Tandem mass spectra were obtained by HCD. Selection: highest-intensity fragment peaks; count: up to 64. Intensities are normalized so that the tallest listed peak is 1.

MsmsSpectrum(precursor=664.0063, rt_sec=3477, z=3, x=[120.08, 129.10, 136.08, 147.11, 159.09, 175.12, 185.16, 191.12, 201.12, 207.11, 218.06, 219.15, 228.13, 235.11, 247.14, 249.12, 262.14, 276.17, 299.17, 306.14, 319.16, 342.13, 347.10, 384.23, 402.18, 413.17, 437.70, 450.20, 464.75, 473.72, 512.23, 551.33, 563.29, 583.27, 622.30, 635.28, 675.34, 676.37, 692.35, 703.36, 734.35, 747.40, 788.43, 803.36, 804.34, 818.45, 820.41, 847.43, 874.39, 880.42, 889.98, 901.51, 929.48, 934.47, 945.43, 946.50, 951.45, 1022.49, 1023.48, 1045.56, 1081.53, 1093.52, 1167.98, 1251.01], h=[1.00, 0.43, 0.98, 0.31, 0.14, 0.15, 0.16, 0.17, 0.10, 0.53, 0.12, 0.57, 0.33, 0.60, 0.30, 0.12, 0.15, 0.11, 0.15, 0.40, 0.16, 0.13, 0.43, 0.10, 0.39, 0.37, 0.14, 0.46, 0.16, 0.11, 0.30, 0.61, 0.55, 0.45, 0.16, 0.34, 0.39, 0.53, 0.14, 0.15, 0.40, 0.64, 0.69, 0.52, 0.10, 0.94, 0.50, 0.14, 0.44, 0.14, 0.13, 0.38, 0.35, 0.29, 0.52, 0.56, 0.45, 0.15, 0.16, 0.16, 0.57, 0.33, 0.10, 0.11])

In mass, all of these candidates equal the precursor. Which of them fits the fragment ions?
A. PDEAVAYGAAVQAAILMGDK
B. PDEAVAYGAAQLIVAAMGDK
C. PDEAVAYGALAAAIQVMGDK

A: PDEAVAYGAAVQAAILMGDK. b and y ions with a match: 17 for A, 12 for B and 10 for C.

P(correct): 0.99
Annotated peaks:
129.10 → y1-H2O
136.08 → imm(Y)
147.11 → y1
207.11 → internal-AY-CO
228.13 → internal-VQ
235.11 → internal-AY
262.14 → y2
299.17 → internal-AVQ
319.16 → y3
342.13 → b3
413.17 → b4
450.20 → y4
464.75 → y9-H2O^2
512.23 → b5
563.29 → y5
583.27 → b6
676.37 → y6
747.40 → y7
803.36 → b8
818.45 → y8
874.39 → b9
929.48 → y9-NH3
945.43 → b10
946.50 → y9
1045.56 → y10